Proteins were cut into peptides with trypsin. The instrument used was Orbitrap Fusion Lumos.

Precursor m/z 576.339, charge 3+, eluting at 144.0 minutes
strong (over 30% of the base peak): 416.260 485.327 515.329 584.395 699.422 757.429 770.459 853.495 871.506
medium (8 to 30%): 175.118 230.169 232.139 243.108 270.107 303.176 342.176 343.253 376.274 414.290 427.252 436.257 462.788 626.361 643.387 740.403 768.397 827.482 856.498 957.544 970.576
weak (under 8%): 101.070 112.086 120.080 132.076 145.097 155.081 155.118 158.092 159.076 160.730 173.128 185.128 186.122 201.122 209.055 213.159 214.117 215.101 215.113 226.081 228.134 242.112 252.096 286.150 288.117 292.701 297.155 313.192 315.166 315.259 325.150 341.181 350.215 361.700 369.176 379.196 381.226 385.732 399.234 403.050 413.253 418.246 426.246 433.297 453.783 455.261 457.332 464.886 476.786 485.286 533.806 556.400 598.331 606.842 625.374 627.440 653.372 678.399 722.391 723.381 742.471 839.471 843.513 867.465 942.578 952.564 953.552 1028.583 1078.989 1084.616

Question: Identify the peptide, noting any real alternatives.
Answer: (+229.16)-LAAVDATVNQVLAGR 0.99

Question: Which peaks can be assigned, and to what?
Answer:
mz,ion
175.118,y1
232.139,y2
303.176,y3
416.260,y4
515.329,y5
643.387,y6
757.429,y7
856.498,y8
957.544,y9
1028.583,y10
343.253,b1
414.290,b2
485.327,b3
584.395,b4
699.422,b5
770.459,b6
871.506,b7
970.576,b8
1084.616,b9
158.092,y1-NH3
215.113,y2-NH3
286.150,y3-NH3
399.234,y4-NH3
626.361,y6-NH3
740.403,y7-NH3
839.471,y8-NH3
853.495,b7-H2O
952.564,b8-H2O
315.259,a1
457.332,a3
556.400,a4
843.513,a7
942.578,a8
173.128,int(TV-CO)
185.128,int(LA)
186.122,int(VN-CO)
201.122,int(TV)
213.159,int(VL)
214.117,int(VN)
215.101,int(VD)
228.134,int(QV)
243.108,int(NQ)
270.107,int(DAT-H2O)
288.117,int(DAT)
297.155,int(TVN-H2O)
315.166,int(TVN)
342.176,int(VNQ)
455.261,int(NQVL)
101.070,Q immonium
112.086,R-NH3 immonium
230.169,tag ion

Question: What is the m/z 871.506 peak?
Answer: The ion b7 accounts for m/z 871.506: the first 7 residues (LAAVDAT), charge 1+.

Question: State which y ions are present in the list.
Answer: y1, y2, y3, y4, y5, y6, y7, y8, y9 and y10.

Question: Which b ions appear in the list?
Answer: b1, b2, b3, b4, b5, b6, b7, b8 and b9.

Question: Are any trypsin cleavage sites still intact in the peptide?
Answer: Count: 0.